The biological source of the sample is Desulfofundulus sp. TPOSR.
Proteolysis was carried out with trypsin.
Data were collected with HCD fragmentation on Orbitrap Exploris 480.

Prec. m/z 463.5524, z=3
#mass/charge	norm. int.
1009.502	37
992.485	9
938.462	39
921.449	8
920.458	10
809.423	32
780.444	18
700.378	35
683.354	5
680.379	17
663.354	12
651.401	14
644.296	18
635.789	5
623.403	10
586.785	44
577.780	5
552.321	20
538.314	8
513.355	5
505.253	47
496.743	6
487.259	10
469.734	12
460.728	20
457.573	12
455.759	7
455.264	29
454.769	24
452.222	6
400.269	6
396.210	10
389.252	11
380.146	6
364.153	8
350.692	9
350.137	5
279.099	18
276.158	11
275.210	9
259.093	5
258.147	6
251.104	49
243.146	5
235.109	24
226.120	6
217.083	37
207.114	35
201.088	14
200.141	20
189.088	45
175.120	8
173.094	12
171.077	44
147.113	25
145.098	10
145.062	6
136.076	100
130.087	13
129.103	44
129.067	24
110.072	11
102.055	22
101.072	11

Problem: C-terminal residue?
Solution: K = lysine.

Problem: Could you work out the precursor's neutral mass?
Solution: 1387.635 Da, where the mass equals 3 times (m/z − 1.00728).

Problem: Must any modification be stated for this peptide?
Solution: Nope.

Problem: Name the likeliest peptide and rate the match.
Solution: TDYAEEQYNKK (99%)

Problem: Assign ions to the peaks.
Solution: 147.113 y1 +K; 275.210 y2 +K; 389.252 y3 +N; 552.321 y4 +Y; 680.379 y5 +Q; 809.423 y6 +E; 938.462 y7 +E; 469.734 y7++; 1009.502 y8 +A; 505.253 y8++; 586.785 y9++ +Y; 644.296 y10++ +D; 217.083 b2 +TD; 380.146 b3 +Y; 129.103 y1-H2O; 130.087 y1-NH3; 663.354 y5-NH3; 396.210 y6-H2O++; 920.458 y7-H2O; 460.728 y7-H2O++; 496.743 y8-NH3++; 577.780 y9-H2O++; 635.789 y10-NH3++; 189.088 a2; 173.094 AE-CO internal; 201.088 AE internal; 207.114 YA-CO internal; 235.109 YA internal; 243.146 NK internal; 251.104 DY-CO internal; 259.093 EE internal; 279.099 DY internal; 350.137 DYA internal; 364.153 YAE internal; 101.072 imm(Q); 102.055 imm(E); 136.076 imm(Y)

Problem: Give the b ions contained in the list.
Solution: b2 and b3.